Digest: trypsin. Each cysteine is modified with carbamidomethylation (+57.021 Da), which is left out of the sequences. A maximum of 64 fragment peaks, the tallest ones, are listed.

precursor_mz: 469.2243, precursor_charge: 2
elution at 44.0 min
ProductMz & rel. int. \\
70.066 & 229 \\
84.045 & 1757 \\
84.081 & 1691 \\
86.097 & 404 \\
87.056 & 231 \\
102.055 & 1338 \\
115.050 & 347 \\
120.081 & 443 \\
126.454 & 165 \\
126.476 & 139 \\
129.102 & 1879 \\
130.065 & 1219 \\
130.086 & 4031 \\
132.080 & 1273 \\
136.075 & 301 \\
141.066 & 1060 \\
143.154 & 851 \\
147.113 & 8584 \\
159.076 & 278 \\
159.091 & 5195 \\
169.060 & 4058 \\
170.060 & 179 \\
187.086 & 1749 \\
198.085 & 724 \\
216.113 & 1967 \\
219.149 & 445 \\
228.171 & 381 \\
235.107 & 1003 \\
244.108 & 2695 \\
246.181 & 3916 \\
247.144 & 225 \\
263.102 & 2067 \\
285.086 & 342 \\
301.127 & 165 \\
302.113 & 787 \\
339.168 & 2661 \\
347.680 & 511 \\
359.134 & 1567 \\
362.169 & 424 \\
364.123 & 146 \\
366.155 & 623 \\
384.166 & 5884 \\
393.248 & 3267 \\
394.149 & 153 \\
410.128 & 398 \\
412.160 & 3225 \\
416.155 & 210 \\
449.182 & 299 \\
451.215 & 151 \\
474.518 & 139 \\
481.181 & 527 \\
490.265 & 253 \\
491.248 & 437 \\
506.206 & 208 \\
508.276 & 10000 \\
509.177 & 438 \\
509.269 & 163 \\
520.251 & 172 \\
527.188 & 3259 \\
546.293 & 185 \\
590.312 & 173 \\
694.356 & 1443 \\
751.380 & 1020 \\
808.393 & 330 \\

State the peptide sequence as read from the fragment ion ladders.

The uncharged mass of the precursor at m/z 469.2243 (2+) is 936.434 Da.

The y ions, taken from the C-terminus, build up from water plus a proton (19.018):
y1 147.113: +128.095 = K
y2 246.181: +99.068 = V
y3 393.248: +147.067 = F
y4 508.276: +115.028 = D
y5 694.356: +186.080 = W
y6 751.380: +57.024 = G
y7 808.393: +57.013 = G
Gap from the last y ion to MH+: 129.05 = E

Match = EGGWDFVK, mass (calc.) = 936.434 Da.

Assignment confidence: 99%
Assignments: E-H2O immonium at 84.045 | K-NH3 immonium at 84.081 | GG-CO internal at 87.056 | a1 at 102.055 | GG internal at 115.050 | F immonium at 120.081 | y1-H2O at 129.102 | y1-NH3 at 130.086 | y1 at 147.113 | a2 at 159.076 | W immonium at 159.091 | b2-H2O at 169.060 | GW-CO internal at 216.113 | FV-CO internal at 219.149 | y2-H2O at 228.171 | DF-CO internal at 235.107 | GW internal at 244.108 | y2 at 246.181 | FV internal at 247.144 | DF internal at 263.102 | GGW internal at 301.127 | WD internal at 302.113 | y5-NH3^2 at 339.168 | y5^2 at 347.680 | GWD internal at 359.134 | DFV internal at 362.169 | y3 at 393.248 | b4-H2O at 412.160 | GGWD internal at 416.155 | WDF internal at 449.182 | y4-H2O at 490.265 | y4-NH3 at 491.248 | GWDF internal at 506.206 | y4 at 508.276 | b5-H2O at 527.188 | y5 at 694.356 | y6 at 751.380 | y7 at 808.393